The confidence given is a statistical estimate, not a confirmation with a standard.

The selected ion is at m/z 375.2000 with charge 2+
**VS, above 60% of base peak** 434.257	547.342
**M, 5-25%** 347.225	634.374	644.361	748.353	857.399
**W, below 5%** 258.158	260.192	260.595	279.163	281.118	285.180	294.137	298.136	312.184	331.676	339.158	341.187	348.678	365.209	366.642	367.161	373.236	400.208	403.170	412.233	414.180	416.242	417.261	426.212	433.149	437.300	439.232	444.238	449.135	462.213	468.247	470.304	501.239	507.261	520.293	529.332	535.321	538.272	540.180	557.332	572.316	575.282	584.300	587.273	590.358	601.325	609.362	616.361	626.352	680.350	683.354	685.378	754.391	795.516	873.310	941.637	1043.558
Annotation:
y2: 260.192
y3: 347.225
y4: 434.257
y5: 547.342
y6: 634.374
y4-H2O: 416.242
y5-H2O: 529.332
y6-H2O: 616.361
b3-H2O: 298.136
Proposed peptide: DSISSLK
Estimated confidence: confident
Precursor error: -15.0 ppm
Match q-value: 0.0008
Observed mass: 748.385 Da
Order not shown by the fragments: L6-K7

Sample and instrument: Sampled organism(s): Sus scrofa domesticus. Sample details: material: wound fluid from dressing; time: 24 hours post infection (day 1); extract: endogenous peptides (30 kDa filtrate). The enzyme used for digestion was trypsin. Data were collected on timsTOF HT.